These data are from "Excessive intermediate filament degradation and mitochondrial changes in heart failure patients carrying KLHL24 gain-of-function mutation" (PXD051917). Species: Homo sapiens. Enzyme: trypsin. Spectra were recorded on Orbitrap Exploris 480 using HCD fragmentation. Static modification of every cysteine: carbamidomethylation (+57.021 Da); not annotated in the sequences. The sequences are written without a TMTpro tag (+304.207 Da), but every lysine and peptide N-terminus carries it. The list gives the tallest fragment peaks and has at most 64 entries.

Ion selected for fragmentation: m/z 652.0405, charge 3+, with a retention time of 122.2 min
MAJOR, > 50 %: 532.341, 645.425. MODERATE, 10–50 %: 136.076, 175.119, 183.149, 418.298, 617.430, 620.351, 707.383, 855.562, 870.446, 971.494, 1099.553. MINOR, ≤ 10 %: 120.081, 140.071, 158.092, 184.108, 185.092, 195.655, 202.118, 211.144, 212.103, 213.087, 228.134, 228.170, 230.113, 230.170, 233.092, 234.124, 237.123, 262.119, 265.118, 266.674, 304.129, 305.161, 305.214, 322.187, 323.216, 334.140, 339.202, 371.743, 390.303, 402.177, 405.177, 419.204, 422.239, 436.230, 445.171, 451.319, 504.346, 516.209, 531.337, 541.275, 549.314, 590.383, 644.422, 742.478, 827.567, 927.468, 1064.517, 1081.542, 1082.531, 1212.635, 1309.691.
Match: INLPIQTYSALNFR, probability 99%
Modified residues: only the fixed ones
Chemical formula: C84[13C]7H145N21[15N]2O24
Explained intensity: 89%
Cleavages seen: 13 of 13
Precursor neutral mass: 1953.100 Da
Order not shown by the fragments: none
Explained peaks: 175.119 (y1) | 322.187 (y2) | 436.230 (y3) | 549.314 (y4) | 620.351 (y5) | 707.383 (y6) | 870.446 (y7) | 971.494 (y8) | 1099.553 (y9) | 1212.635 (y10) | 1309.691 (y11) | 418.298 (b1) | 532.341 (b2) | 645.425 (b3) | 742.478 (b4) | 855.562 (b5) | 158.092 (y1-NH3) | 305.161 (y2-NH3) | 419.204 (y3-NH3) | 1081.542 (y9-H2O) | 1082.531 (y9-NH3) | 541.275 (y9-H2O²⁺) | 390.303 (a1) | 504.346 (a2) | 617.430 (a3) | 827.567 (a5) | 183.149 (int. LP-CO) | 202.118 (int. QT-CO) | 211.144 (int. LP) | 212.103 (int. QT-H2O) | 228.134 (int. NL) | 230.113 (int. QT) | 234.124 (int. NF-CO) | 237.123 (int. TY-CO) | 262.119 (int. NF) | 265.118 (int. TY) | 339.202 (int. PIQ) | 120.081 (imm(F)) | 136.076 (imm(Y)) | 305.214 (intact tag)